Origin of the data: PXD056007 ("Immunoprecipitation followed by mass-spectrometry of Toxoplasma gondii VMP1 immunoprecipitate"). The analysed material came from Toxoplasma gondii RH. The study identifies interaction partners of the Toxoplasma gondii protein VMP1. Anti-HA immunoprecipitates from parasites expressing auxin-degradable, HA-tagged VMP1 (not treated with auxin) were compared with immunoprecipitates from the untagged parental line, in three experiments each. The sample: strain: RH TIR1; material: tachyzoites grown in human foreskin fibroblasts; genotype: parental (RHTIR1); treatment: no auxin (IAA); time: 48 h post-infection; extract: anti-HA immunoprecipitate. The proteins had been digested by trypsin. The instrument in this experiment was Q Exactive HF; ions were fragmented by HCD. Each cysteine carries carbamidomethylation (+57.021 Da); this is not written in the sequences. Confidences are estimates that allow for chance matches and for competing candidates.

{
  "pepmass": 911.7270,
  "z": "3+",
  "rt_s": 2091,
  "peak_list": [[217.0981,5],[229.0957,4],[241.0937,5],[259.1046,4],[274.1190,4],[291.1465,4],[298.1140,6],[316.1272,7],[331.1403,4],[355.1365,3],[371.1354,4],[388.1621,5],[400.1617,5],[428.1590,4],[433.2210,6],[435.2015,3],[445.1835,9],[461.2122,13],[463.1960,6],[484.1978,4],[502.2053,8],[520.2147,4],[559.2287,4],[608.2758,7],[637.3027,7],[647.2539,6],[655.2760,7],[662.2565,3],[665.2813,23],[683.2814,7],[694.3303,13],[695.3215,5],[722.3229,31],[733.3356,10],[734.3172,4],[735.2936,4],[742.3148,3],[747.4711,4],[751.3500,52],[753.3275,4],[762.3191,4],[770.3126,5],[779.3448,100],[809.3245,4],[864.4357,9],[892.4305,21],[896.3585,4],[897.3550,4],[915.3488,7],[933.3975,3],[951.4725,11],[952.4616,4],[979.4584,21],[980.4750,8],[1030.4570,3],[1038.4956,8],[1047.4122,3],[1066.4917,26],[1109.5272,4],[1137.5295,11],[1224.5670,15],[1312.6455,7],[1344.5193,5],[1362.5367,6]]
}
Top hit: GGGGSFGYSYGGGSGGGFSASSLGGGFGGGS[Formyl]R
Posterior probability: 75%
Other contenders: GGGGSFGYSYGGGSGGGFSASS[Formyl]LGGGFGGGSR - 5%
Too few site-determining ions to place the modification firmly.
Neutral mass: 2732.159 Da
Marked peaks, taking the likeliest candidate: y5+ (461.2122); y6+ (608.2758); y8+ (722.3229); y9+ (779.3448); y10+ (892.4305); y11+ (979.4584); y12+ (1066.4917); y13+ (1137.5295); y14+ (1224.5670); b4+ (229.0957); b5+ (316.1272); b6+ (463.1960); b7+ (520.2147); b8+ (683.2814); b9+ (770.3126); b12+ (1047.4122); b17+ (1362.5367); y9-NH3+ (762.3191); b5-H2O+ (298.1140); b6-H2O+ (445.1835); b7-H2O+ (502.2053); b17-H2O+ (1344.5193); a6+ (435.2015); a9+ (742.3148); GGGS internal (259.1046)